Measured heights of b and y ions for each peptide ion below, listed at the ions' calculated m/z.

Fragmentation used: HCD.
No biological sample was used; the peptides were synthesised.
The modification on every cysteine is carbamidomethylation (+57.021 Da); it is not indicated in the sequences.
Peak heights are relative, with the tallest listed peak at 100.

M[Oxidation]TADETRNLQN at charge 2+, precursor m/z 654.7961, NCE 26
```
	'133.061': 40 (y1)
	'249.090': 100 (b2)
	'261.119': 39 (y2)
	'320.127': 22 (b3)
	'374.203': 5 (y3)
	'435.154': 16 (b4)
	'468.198': 20 (b8^2)
	'488.246': 4 (y4)
	'524.740': 37 (b9^2)
	'564.197': 9 (b5)
	'588.769': 74 (b10^2)
	'644.347': 19 (y5)
	'665.245': 3 (b6)
	'745.395': 37 (y6)
	'821.346': 11 (b7)
	'874.438': 29 (y7)
	'935.389': 20 (b8)
	'989.465': 90 (y8)
	'1048.473': 82 (b9)
	'1060.502': 91 (y9)
	'1161.549': 19 (y10)
	'1176.531': 23 (b10)
```

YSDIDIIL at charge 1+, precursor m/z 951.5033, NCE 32
```
	'245.186': 9 (y2)
	'251.103': 23 (b2)
	'366.130': 88 (b3)
	'479.214': 31 (b4)
	'594.241': 100 (b5)
	'707.325': 31 (b6)
```

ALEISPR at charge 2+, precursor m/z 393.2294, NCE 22
```
	'175.119': 1 (y1)
	'185.128': 44 (b2)
	'272.172': 7 (y2)
	'301.169': 2 (y5^2)
	'314.171': 13 (b3)
	'357.711': 8 (y6^2)
	'359.204': 24 (y3)
	'427.255': 1 (b4)
	'472.288': 40 (y4)
	'601.330': 100 (y5)
	'714.414': 1 (y6)
```

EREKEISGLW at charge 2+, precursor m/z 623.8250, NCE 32
```
	'205.097': 98 (y1)
	'286.151': 6 (b2)
	'318.181': 27 (y2)
	'336.669': 2 (b5^2)
	'393.211': 12 (b6^2)
	'415.194': 6 (b3)
	'436.727': 8 (b7^2)
	'462.235': 4 (y4)
	'465.238': 35 (b8^2)
	'521.780': 47 (b9^2)
	'543.289': 14 (b4)
	'559.304': 6 (y9^2)
	'575.319': 2 (y5)
	'672.331': 37 (b5)
	'785.415': 31 (b6)
	'872.447': 24 (b7)
	'929.469': 100 (b8)
	'1042.553': 71 (b9)
```

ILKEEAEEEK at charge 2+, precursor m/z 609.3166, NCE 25
```
	'147.113': 5 (y1)
	'227.175': 19 (b2)
	'276.155': 12 (y2)
	'355.270': 4 (b3)
	'405.198': 4 (y3)
	'484.313': 6 (b4)
	'496.233': 100 (y8^2)
	'534.241': 2 (y4)
	'552.775': 36 (y9^2)
	'605.278': 7 (y5)
	'613.356': 4 (b5)
	'734.320': 12 (y6)
	'813.435': 3 (b7)
	'863.363': 39 (y7)
	'942.478': 8 (b8)
	'991.458': 50 (y8)
	'1071.520': 6 (b9)
	'1104.542': 5 (y9)
```

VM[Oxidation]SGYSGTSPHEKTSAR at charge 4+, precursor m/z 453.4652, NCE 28
```
	'175.119': 6 (y1)
	'246.156': 2 (y2)
	'247.111': 23 (b2)
	'309.167': 6 (y8^3)
	'333.188': 8 (y3)
	'334.143': 4 (b3)
	'338.177': 5 (y9^3)
	'346.190': 2 (y6^2)
	'371.860': 4 (y10^3)
	'390.867': 3 (y11^3)
	'391.165': 28 (b4)
	'414.720': 56 (y7^2)
	'419.878': 2 (y12^3)
	'434.236': 16 (y4)
	'463.246': 100 (y8^2)
	'506.762': 54 (y9^2)
	'554.228': 22 (b5)
	'557.286': 47 (y10^2)
	'562.331': 18 (y5)
	'585.797': 93 (y11^2)
	'629.313': 63 (y12^2)
	'691.373': 22 (y6)
	'698.281': 4 (b7)
	'710.844': 5 (y13^2)
	'739.355': 5 (y14^2)
	'828.432': 8 (y7)
	'925.485': 9 (y8)
	'1012.517': 1 (y9)
```

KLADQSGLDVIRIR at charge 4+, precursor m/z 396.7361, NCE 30
```
	'175.119': 10 (y1)
	'242.186': 4 (b2)
	'278.658': 1 (b5^2)
	'279.198': 2 (y4^2)
	'288.203': 3 (y2)
	'295.527': 2 (y7^3)
	'313.223': 6 (b3)
	'328.732': 33 (y5^2)
	'343.545': 1 (y9^3)
	'386.245': 66 (y6^2)
	'428.250': 18 (b4)
	'442.787': 32 (y7^2)
	'471.298': 100 (y8^2)
	'514.814': 59 (y9^2)
	'556.309': 6 (b5)
	'700.362': 1 (b7)
	'771.484': 1 (y6)
```

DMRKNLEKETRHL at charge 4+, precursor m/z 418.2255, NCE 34
```
	'132.102': 100 (y1)
	'263.658': 48 (y4^2)
	'269.161': 28 (y2)
	'323.160': 22 (b5^2)
	'342.529': 9 (y8^3)
	'382.197': 10 (b9^3)
	'392.227': 31 (y6^2)
	'425.262': 9 (y3)
	'456.749': 43 (y7^2)
	'467.914': 17 (b11^3)
	'475.276': 28 (y11^3)
	'508.271': 19 (b8^2)
	'513.600': 31 (b12^3)
	'518.956': 10 (y12^3)
	'526.310': 48 (y4)
	'531.271': 25 (b4)
	'570.312': 40 (y9^2)
	'645.314': 16 (b5)
	'655.352': 41 (y5)
	'701.367': 18 (b11^2)
	'783.447': 20 (y6)
	'887.440': 6 (b7)
	'912.490': 6 (y7)
```

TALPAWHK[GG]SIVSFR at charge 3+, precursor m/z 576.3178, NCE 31
```
	'173.092': 28 (b2)
	'175.119': 3 (y1)
	'286.176': 4 (b3)
	'409.219': 5 (y3)
	'508.288': 6 (y4)
	'544.304': 8 (y8^2)
	'621.372': 2 (y5)
	'637.344': 13 (y9^2)
	'672.862': 10 (y10^2)
	'708.404': 9 (y6)
	'721.389': 100 (y11^2)
	'777.931': 16 (y12^2)
	'813.449': 3 (y13^2)
	'950.542': 7 (y7)
	'1087.601': 5 (y8)
	'1273.680': 1 (y9)
```

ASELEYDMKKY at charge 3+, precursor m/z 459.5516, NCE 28
```
	'159.076': 37 (b2)
	'182.081': 17 (y1)
	'285.159': 17 (y4^2)
	'288.119': 5 (b3)
	'310.176': 20 (y2)
	'342.673': 2 (y5^2)
	'401.203': 3 (b4)
	'424.205': 19 (y6^2)
	'438.271': 11 (y3)
	'488.726': 24 (y7^2)
	'545.268': 81 (y8^2)
	'569.312': 18 (y4)
	'598.287': 2 (b10^2)
	'609.789': 55 (y9^2)
	'653.305': 100 (y10^2)
	'684.339': 24 (y5)
	'847.402': 48 (y6)
	'976.444': 36 (y7)
	'1089.529': 14 (y8)
```

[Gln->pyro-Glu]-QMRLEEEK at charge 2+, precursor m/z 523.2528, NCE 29
```
	'147.113': 35 (y1)
	'243.080': 2 (b2)
	'276.155': 41 (y2)
	'399.181': 5 (b3)
	'405.198': 6 (y3)
	'512.265': 8 (b4)
	'534.241': 4 (y4)
	'641.308': 31 (b5)
	'647.325': 4 (y5)
	'770.350': 100 (b6)
	'899.393': 73 (b7)
```

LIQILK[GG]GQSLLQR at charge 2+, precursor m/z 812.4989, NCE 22
```
	'175.119': 13 (y1)
	'227.175': 6 (b2)
	'303.178': 17 (y2)
	'355.234': 44 (b3)
	'416.262': 19 (y3)
	'468.318': 32 (b4)
	'529.346': 9 (y4)
	'578.844': 5 (y9^2)
	'581.402': 25 (b5)
	'616.378': 20 (y5)
	'635.385': 9 (y10^2)
	'699.415': 53 (y11^2)
	'744.436': 10 (y6)
	'755.957': 18 (y12^2)
	'801.458': 100 (y7)
	'823.540': 50 (b6)
	'880.561': 7 (b7)
	'1008.620': 12 (b8)
	'1043.596': 50 (y8)
	'1095.652': 7 (b9)
	'1156.680': 35 (y9)
	'1208.736': 11 (b10)
	'1269.764': 23 (y10)
	'1321.820': 10 (b11)
	'1397.822': 5 (y11)
	'1449.879': 8 (b12)
```

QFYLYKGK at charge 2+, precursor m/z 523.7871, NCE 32
```
	'147.113': 13 (y1)
	'204.134': 55 (y2)
	'276.134': 16 (b2)
	'304.692': 3 (y5^2)
	'332.229': 47 (y3)
	'386.224': 20 (y6^2)
	'439.198': 9 (b3)
	'450.734': 4 (b7^2)
	'459.758': 3 (y7^2)
	'495.293': 100 (y4)
	'552.282': 1 (b4)
	'608.377': 63 (y5)
	'715.345': 1 (b5)
	'771.440': 72 (y6)
	'900.461': 6 (b7)
	'918.508': 10 (y7)
```

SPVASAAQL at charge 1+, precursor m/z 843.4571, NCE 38
```
	'132.102': 2 (y1)
	'185.092': 68 (b2)
	'260.160': 11 (y2)
	'284.160': 100 (b3)
	'331.198': 3 (y3)
	'355.198': 89 (b4)
	'442.230': 23 (b5)
	'513.267': 16 (b6)
	'584.304': 9 (b7)
```